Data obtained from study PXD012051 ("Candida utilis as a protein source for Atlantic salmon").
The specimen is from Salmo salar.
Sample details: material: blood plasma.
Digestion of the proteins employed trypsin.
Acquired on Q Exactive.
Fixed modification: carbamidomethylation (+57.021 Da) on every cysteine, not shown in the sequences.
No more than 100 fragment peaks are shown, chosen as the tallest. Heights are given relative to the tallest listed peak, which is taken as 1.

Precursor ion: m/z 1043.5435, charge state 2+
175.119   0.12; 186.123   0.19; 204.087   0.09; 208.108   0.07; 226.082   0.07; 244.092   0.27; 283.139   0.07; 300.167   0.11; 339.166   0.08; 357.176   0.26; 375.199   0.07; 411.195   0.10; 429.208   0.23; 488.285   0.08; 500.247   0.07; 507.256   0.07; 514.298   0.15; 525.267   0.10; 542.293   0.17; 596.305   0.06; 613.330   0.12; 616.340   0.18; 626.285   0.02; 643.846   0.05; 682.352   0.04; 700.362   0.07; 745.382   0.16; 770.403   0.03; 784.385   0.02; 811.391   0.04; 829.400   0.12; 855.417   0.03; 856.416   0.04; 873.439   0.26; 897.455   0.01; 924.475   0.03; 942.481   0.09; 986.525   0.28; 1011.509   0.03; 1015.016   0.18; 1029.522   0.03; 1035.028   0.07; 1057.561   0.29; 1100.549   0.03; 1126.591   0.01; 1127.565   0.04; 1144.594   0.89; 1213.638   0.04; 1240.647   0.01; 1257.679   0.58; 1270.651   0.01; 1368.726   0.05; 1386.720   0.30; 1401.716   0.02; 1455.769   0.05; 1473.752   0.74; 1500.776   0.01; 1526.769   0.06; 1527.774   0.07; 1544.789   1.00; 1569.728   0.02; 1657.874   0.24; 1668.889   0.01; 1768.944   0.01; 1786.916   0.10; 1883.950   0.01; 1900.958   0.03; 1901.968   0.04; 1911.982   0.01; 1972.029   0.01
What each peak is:
175.119: y1
375.199: y3
488.285: y4
616.340: y5
745.382: y6
873.439: y7
986.525: y8
1057.561: y9
1144.594: y10
1257.679: y11
1386.720: y12
1473.752: y13
1544.789: y14
1657.874: y15
1786.916: y16
1900.958: y17
186.123: b2
300.167: b3
429.208: b4
542.293: b5
613.330: b6
700.362: b7
829.400: b8
942.481: b9
1029.522: b10
1100.549: b11
1213.638: b12
856.416: y7-NH3
1126.591: y10-H2O
1127.565: y10-NH3
1240.647: y11-NH3
1526.769: y14-H2O
1527.774: y14-NH3
283.139: b3-NH3
411.195: b4-H2O
525.267: b5-NH3
596.305: b6-NH3
682.352: b7-H2O
811.391: b8-H2O
924.475: b9-H2O
1011.509: b10-H2O
514.298: a5
1035.028: p-NH3++
226.082: internal NE-H2O
244.092: internal NE
339.166: internal NEI-H2O
357.176: internal NEI
1901.968: y17 iso1
Possible identities:
1) GKNEIASEISALQEQLEAR, probability 99%
Mods: none
Molecular formula: C87H148N26O33
Calculated monoisotopic mass: 2085.0702 Da
Matched intensity: 90%
Bonds covered: 16 of 18
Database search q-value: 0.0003
Protein match: Leucine-rich repeat-containing protein DDB_G0290503 isoform X1 (LOC106569441, A0ABM3CUI0)
Species: Salmo salar